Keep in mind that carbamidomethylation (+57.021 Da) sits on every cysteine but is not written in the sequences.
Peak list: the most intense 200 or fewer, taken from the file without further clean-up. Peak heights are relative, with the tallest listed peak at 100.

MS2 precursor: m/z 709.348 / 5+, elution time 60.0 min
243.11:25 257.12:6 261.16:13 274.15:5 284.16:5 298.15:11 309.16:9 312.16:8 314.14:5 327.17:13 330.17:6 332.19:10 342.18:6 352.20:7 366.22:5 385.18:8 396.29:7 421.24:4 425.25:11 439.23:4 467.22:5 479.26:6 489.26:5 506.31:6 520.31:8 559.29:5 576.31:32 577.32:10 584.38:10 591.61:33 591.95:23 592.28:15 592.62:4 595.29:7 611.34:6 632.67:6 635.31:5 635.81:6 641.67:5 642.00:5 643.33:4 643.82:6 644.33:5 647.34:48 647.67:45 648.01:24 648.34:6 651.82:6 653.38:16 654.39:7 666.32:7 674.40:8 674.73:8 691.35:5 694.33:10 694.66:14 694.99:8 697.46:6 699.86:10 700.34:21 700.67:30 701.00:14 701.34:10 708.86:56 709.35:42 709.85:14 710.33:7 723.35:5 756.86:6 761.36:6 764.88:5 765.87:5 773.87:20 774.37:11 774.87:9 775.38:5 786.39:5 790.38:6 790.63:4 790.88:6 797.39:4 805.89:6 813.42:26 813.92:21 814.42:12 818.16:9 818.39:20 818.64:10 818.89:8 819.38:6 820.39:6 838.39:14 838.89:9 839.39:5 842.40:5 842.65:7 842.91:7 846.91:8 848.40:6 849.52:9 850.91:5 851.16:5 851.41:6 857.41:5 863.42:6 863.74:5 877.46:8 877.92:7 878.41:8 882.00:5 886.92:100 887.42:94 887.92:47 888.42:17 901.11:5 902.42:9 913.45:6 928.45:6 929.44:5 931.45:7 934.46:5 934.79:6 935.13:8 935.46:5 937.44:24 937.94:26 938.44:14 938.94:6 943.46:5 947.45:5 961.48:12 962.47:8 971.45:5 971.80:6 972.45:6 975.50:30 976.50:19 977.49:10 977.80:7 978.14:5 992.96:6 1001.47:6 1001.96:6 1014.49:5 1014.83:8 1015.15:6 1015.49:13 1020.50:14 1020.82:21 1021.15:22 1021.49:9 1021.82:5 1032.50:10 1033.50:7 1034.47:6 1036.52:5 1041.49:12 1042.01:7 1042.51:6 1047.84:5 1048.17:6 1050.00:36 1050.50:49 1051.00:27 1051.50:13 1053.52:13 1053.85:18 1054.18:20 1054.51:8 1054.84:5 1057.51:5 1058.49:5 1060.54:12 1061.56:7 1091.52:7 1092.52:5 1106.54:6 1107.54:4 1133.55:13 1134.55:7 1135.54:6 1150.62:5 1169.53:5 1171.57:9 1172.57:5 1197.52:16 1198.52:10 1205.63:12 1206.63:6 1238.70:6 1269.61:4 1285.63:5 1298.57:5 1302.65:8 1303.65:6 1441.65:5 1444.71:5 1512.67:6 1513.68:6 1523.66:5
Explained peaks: 243.11 int. NQ, 257.12 b3, 261.16 y2, 309.16 int. PQT-H2O, 314.14 int. ANQ, 327.17 int. PQT, 332.19 y3, 342.18 int. NQV, 352.20 int. TLH, 385.18 b4, 467.22 b5-NH3, 479.26 y4, 489.26 int. LHTH, 559.29 y5-NH3, 576.31 y5, 577.32 y5 13C, 591.61 y15^3, 591.95 y15^3 13C, 592.28 y15^3 13C2, 592.62 y15^3 13C3, 595.29 b6-H2O, 666.32 b12^2, 700.34 y18^3, 700.67 y18^3 13C, 701.00 y18^3 13C2, 701.34 y18^3 13C3, 709.35 prec^5, 723.35 y12^2, 773.87 y13^2, 774.37 y13^2 13C, 774.87 y13^2 13C2, 775.38 y13^2 13C3, 838.39 y14^2, 838.89 y14^2 13C, 839.39 y14^2 13C2, 877.92 y15-H2O^2, 886.92 y15^2, 887.42 y15^2 13C, 887.92 y15^2 13C2, 888.42 y15^2 13C3, 913.45 y8, 928.45 y16-H2O^2, 934.46 b17^2, 937.44 y16^2, 937.94 y16^2 13C, 938.44 y16^2 13C2, 938.94 y16^2 13C3, 977.49 y25^3, 992.96 y17-NH3^2, 1001.47 y17^2, 1001.96 y17^2 13C, 1020.50 y26^3, 1020.82 y26^3 13C, 1021.15 y26^3 13C2, 1021.49 y26^3 13C3, 1041.49 y18-NH3^2, 1050.00 y18^2, 1050.50 y18^2 13C, 1051.00 y18^2 13C2, 1051.50 y18^2 13C3, 1053.52 y27^3, 1053.85 y27^3 13C, 1054.18 y27^3 13C2, 1054.51 y27^3 13C3, 1106.54 b20^2, 1171.57 b21-NH3^2, 1444.71 b13
Possible sequences: {"AANQVEETLHTHLPQTPETNFRDSSYPFANK": "almost certain"}
Modifications: none
Chemical formula: C155H232N44O52
Cleavages seen: 18 of 30
Species: Homo sapiens
Order not fixed by the main ion series: A1-N3, E7-H12, F21-D23, S24-Y26, N30-K31

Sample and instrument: Taxonomy: Homo sapiens. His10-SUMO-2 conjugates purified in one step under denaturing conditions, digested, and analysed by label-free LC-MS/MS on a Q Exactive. Sample details: strain: U2OS; treatment: hydroxyurea; time: 24 h; extract: His10-SUMO-2 conjugate purification (denaturing). Protein digestion was performed with trypsin. Peptides were fragmented with HCD.